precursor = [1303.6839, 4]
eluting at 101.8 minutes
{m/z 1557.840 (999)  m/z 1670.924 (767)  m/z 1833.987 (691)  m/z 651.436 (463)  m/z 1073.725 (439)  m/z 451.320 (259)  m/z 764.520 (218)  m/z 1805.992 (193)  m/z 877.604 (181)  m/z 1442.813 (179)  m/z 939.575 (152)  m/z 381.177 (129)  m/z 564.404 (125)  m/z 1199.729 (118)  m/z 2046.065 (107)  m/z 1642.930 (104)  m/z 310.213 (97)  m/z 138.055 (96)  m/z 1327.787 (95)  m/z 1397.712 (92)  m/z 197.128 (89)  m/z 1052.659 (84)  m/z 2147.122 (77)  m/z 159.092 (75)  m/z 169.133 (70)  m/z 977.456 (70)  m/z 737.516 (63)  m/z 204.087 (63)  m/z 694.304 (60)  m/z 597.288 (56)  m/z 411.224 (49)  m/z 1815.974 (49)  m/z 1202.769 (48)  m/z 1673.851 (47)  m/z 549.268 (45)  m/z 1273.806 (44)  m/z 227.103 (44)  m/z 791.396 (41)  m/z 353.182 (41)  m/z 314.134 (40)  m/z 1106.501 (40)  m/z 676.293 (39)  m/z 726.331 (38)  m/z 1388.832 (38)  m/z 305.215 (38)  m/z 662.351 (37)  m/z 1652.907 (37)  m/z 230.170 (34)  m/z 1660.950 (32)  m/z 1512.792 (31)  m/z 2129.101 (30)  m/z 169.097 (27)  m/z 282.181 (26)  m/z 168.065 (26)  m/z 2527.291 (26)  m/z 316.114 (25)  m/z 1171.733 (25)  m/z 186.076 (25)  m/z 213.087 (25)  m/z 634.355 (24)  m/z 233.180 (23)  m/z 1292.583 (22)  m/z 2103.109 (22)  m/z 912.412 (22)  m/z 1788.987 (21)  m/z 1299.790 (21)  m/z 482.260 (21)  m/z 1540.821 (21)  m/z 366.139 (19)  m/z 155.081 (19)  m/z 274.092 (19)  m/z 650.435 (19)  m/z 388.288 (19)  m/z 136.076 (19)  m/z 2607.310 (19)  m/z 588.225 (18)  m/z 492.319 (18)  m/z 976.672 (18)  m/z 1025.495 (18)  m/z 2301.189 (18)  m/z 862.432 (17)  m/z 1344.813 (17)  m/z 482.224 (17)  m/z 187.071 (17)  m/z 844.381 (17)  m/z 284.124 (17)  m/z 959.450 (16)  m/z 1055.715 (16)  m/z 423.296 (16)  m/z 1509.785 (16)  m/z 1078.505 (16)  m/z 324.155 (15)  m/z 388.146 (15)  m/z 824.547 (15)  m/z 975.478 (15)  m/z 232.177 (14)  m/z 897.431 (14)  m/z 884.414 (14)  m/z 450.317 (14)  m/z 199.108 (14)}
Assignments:
451.320: y1 +K(tmtpro)
564.404: y2 +L
651.436: y3 +S
764.520: y4 +I
877.604: y5 +L
976.672: y6 +V
1073.725: y7 +P
1202.769: y8 +E
1273.806: y9 +A
1388.832: y10 +D
1660.950: y13 +SGQ
737.516: b1 +(tmtpro)-K(tmtpro)
824.547: b2 +S
939.575: b3 +D
1052.659: b4 +L
1199.729: b5 +F
1327.787: b6 +Q
1442.813: b7 +D
1557.840: b8 +D
1670.924: b9 +L
1833.987: b10 +Y
2046.065: b12 +PD
2147.122: b13 +T
2301.189: b15 +PG
2527.291: b17 +PE
1055.715: y7-H2O
1642.930: y13-H2O
1540.821: b8-NH3
1652.907: b9-H2O
1815.974: b10-H2O
2129.101: b13-H2O
2607.310: b18-NH3
1171.733: a5
1299.790: a6
1805.992: a10
155.081: int PG
169.097: int PA
169.133: int PV-CO
187.071: int AD
197.128: int PV
199.108: int TP
213.087: int PD
227.103: int PE
282.181: int PAL
284.124: int GPE
310.213: int PVL
314.134: int PDT
316.114: int EAD
324.155: int PEP
353.182: int TPGP
381.177: int PGPE
388.146: int SGQD
411.224: int EPAL
423.296: int PVLI
482.260: int PALEA
549.268: int PGPEPA
597.288: int PALEAD
136.076: immonium Y
159.092: immonium W
305.215: cleaved tag
Peptide call: (tmtpro)-K(tmtpro)SDLFQDDLYPDTPGPEPALEADEWLSGQDAEPVLISLK(tmtpro)
ID confidence: near certain, 99%
Modified residues: a TMTpro tag on the N-terminus, a TMTpro tag on K1 and a TMTpro tag on K39; Formula: C217[13C]21H367N47[15N]6O76; Precursor error: +1.1 ppm; Share of listed intensity explained: 85%; Bonds covered: 25 of 38; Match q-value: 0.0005; Order taken from the database: P11-D12, P14-G15, P16-E17, P18-L26, S27-Q29

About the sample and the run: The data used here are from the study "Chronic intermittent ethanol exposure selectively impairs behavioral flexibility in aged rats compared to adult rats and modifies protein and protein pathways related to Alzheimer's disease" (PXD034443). Sample organism: Rattus norvegicus. The sample: material: hippocampus; time: aged (70 weeks old at start); tmt mix: ethanol gavage and water gavage rats; fraction: 21. The proteins had been digested by trypsin. Spectra from Q Exactive HF.